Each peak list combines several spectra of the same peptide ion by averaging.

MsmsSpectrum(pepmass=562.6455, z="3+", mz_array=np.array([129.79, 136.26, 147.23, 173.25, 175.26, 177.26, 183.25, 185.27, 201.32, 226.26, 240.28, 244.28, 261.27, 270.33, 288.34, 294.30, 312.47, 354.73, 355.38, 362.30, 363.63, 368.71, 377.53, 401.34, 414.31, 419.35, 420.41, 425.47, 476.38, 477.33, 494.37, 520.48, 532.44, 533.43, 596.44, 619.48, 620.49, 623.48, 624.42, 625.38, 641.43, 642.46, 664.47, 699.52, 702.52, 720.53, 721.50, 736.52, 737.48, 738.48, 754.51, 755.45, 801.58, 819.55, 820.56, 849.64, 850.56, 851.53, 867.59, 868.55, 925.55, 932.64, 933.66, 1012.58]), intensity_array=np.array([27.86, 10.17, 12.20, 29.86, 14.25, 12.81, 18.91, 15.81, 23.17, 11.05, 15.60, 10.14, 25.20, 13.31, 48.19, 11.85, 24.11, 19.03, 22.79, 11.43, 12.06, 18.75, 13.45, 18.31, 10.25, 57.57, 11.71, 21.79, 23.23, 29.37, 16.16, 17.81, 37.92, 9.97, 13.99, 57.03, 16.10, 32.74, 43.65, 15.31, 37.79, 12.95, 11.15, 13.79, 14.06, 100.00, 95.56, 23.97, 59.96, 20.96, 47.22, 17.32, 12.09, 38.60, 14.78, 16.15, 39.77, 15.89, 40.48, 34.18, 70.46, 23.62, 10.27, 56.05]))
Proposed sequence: QVEHFILVTSLGTNK
Confidence: 0.99
Other possibilities: none
Mods: none
Calculated monoisotopic mass: 1684.9148 Da
Explained intensity: 53%
Residues whose order the peaks leave open: Q1-H4
Peaks accounted for:
- y_1, 147.23
- y_2, 261.27
- y_3, 362.30
- y_4, 419.35
- y_5, 532.44
- y_6, 619.48
- y_7, 720.53
- y_8, 819.55
- y_9, 932.64
- b_4, 494.37
- b_5, 641.43
- b_6, 754.51
- b_7, 867.59
- y_2-NH3, 244.28
- y_7-H2O, 702.52
- y_8-H2O, 801.58
- b_4-H2O, 476.38
- b_4-NH3, 477.33
- b_5-NH3, 624.42
- b_6-H2O, 736.52
- b_6-NH3, 737.48
- b_7-H2O++, 425.47
- y_4-H2O or y_8-H2O++, 401.34
- y_4 iso1, 420.41
- y_5 iso1, 533.43
- y_6 iso1, 620.49
- b_5-NH3 iso1, 625.38
- b_5 iso1, 642.46
- b_6-NH3 iso1, 738.48
- b_6 iso1, 755.45
- y_8 iso1, 820.56
- y_9 iso1, 933.66

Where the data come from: The analysed material came from Zea mays. Ions fragmented via HCD. MS2 resolution: low (0.5 m/z tolerance).